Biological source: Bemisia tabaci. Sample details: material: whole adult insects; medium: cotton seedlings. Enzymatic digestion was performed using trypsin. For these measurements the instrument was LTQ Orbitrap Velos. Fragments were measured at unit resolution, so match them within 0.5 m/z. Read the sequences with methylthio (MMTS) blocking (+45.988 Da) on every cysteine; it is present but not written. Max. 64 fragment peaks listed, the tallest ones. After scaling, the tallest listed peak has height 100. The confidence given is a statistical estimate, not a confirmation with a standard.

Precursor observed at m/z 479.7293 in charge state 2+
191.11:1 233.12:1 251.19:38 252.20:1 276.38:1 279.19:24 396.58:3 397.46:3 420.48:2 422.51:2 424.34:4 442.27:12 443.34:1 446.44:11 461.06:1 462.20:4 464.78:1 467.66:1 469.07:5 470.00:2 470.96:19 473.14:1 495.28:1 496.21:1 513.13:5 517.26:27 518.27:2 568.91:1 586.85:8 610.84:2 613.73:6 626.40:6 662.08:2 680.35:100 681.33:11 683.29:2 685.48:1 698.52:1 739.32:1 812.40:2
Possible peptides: {"DYYAGLEK": "99%"}
Modifications: none
Calculated monoisotopic mass: 957.4444 Da
Share of listed intensity explained: 80%
Bond coverage: 4 of 7
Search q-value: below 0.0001
Residues whose order the peaks leave open: D1-Y2, G5-E7
Explained peaks: 680.35 = y6, 251.19 = a2, 517.26 = y5, 279.19 = b2, 470.96 = prec-H2O^2+, 442.27 = b3, 446.44 = y4, 681.33 = y6 isotope, 513.13 = b4, 424.34 = b3-H2O, 518.27 = y5 isotope, 812.40 = b7, 443.34 = b3 isotope